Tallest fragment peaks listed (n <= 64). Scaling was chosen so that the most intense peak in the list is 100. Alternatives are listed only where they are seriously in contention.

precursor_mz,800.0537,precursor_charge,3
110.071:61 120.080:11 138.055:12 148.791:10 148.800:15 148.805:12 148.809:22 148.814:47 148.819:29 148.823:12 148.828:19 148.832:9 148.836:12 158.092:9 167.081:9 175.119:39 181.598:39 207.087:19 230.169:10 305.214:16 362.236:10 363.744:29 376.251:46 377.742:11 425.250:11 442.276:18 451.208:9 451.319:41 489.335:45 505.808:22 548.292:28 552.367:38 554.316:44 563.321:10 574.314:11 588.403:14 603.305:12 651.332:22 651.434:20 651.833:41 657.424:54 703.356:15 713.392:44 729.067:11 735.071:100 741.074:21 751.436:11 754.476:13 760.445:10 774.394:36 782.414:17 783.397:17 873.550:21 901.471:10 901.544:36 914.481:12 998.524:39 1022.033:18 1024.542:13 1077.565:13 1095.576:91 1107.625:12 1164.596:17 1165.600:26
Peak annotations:
175.119	y(1)+ +R
442.276	y(4)+ +PGI
713.392	y(7)+ +PSS
901.471	y(9)+ +ST
998.524	y(10)+ +P
1095.576	y(11)+ +P
548.292	y(11)++
376.251	b(1)+ +[TMTpro]-A
489.335	b(2)+ +I
588.403	b(3)+ +V
158.092	y(1)-NH3+
425.250	y(4)-NH3+
1077.565	y(11)-H2O+
1164.596	y(12)-H3PO4+
651.332	y(13)-H3PO4++
657.424	b(4)-H3PO4+
754.476	b(5)-H3PO4+
901.544	b(6)-H3PO4+
603.305	b(8)-H3PO4++
651.833	b(9)-H3PO4++
110.071	imm. H
120.080	imm. F
305.214	intact tag
Assignment: [TMTpro]-AIVS[Phospho]PFHS[Phospho]PPSTPSSPGIR
Confidence: 0.99
Modifications: a TMTpro tag on the N-terminus, phosphorylation on S4 and phosphorylation on S8
Calculated monoisotopic mass: 2397.1456 Da
Error: -2.6 ppm
Matched intensity: 44%
Bond coverage: 9 of 18
Protein: CapZ-interacting protein (Rcsd1, Q3UZA1)
Location: 113-131
Measured neutral mass: 2397.139 Da
Stretches of unproven order: S4-S8, S11-T12, P13-S15, P16-I18

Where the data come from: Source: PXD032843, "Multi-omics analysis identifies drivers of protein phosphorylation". The sample derives from Mus musculus. The sample: strain: Collaborative Cross strains (mixed in multiplex); material: heart; treatment: fasted 6 hours; extract: Fe-NTA phosphopeptide enrichment; multiplexed samples: male and female mice of 58 Collaborative Cross strains plus pooled reference. Proteins were subjected to digestion with trypsin. Fragmentation type: HCD.